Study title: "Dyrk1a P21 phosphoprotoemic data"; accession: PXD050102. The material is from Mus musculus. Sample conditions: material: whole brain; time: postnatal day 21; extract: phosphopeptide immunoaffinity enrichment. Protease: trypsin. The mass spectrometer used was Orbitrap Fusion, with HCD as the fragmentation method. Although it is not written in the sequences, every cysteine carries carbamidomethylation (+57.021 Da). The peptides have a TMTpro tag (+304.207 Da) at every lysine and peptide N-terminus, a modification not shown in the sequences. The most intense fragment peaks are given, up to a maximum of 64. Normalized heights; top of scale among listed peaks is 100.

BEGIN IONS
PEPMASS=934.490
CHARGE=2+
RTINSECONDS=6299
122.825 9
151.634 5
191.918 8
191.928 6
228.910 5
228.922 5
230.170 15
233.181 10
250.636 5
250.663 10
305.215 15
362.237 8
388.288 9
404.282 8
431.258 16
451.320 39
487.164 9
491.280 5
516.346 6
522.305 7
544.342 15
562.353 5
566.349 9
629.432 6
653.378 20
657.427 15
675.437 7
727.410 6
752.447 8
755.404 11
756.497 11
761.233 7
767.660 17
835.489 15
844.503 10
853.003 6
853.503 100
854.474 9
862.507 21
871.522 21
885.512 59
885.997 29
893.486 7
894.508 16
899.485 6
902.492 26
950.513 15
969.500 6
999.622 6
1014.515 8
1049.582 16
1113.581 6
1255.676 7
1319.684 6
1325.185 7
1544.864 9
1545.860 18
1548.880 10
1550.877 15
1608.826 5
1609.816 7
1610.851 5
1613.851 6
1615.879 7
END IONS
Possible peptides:
  GS(ph)LIVDM(ox)VSDK 99%
PTMs: phosphorylation on S2 and oxidation on M7
Elemental formula: C65[13C]14H137N14[15N]4O28PS
Calculated mass: 1866.9659 Da
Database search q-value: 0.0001
Measured neutral mass: 1866.965 Da
Fragment ions: parent-H3PO4++ (885.512) | y1+ (451.320) | parent-CH4SO++ (902.492) | b6-H3PO4+ (871.522) | y3+ (653.378) | b2-H3PO4+ (431.258) | y7-CH4SO+ (1049.582) | y5-CH4SO+ (835.489) | b3-H3PO4+ (544.342) | b4-H3PO4+ (657.427) | intact tag (305.215) | y6-CH4SO+ (950.513) | b4+ (755.404) | b5-H3PO4+ (756.497) | b5+ (854.474) | y2+ (566.349) | y6+ (1014.515) | y4+ (752.447) | b1+ (362.237) | y5+ (899.485) | b6+ (969.500) | b10-H3PO4+ (1319.684) | y7+ (1113.581) | a4+ (727.410)